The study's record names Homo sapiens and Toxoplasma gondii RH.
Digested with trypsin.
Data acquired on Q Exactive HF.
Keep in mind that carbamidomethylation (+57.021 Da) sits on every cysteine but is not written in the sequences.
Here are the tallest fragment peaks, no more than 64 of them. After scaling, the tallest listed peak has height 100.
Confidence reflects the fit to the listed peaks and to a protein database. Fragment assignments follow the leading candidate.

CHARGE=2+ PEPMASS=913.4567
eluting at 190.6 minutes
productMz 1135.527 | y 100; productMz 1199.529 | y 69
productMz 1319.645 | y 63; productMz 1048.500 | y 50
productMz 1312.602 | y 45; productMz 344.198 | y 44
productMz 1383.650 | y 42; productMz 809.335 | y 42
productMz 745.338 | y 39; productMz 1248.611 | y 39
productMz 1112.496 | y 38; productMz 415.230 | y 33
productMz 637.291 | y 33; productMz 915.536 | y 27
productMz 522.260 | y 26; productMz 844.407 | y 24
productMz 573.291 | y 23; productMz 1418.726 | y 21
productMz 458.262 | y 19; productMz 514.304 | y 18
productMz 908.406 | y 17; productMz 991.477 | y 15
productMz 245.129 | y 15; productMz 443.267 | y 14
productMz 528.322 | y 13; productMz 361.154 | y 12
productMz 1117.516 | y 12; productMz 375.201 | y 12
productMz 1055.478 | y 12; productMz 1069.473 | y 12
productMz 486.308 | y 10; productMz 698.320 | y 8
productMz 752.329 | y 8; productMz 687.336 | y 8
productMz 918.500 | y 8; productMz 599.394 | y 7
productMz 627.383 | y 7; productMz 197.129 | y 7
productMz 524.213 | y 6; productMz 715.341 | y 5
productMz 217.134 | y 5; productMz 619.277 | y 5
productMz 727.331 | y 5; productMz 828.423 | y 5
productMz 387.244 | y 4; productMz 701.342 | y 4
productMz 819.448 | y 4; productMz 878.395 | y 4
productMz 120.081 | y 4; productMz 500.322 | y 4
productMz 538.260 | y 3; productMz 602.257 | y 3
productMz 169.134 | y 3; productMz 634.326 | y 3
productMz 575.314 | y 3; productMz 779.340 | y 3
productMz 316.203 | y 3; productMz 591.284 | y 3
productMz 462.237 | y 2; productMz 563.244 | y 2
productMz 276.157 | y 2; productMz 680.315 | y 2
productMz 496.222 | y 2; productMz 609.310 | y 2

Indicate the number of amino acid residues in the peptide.
Residue count: 17.

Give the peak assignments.
120.081 Imm-F, 169.134 a2, 197.129 b2, 217.134 internal-PF-28, 245.129 internal-PF, 276.157 y2, 316.203 a3, 344.198 b3, 443.267 b4, 458.262 y4-64, 486.308 a5, 514.304 b5, 522.260 y4, 528.322 internal-PFVAI, 573.291 y5-64, 599.394 a6, 619.277 y5-18, 627.383 b6, 637.291 y5, 745.338 y7-64, 809.335 y7, 844.407 y8-64, 908.406 y8, 991.477 y9-64, 1048.500 y10-64, 1055.478 y9, 1112.496 y10, 1135.527 y11-64, 1199.529 y11, 1248.611 y12-64, 1312.602 y12, 1319.645 y13-64, 1383.650 y13, 1418.726 y14-64

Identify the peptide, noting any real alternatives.
VPFVAISGFVGDN[Deamidated]M[Oxidation]VEK (99%)

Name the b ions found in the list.
b2, b3, b4, b5 and b6.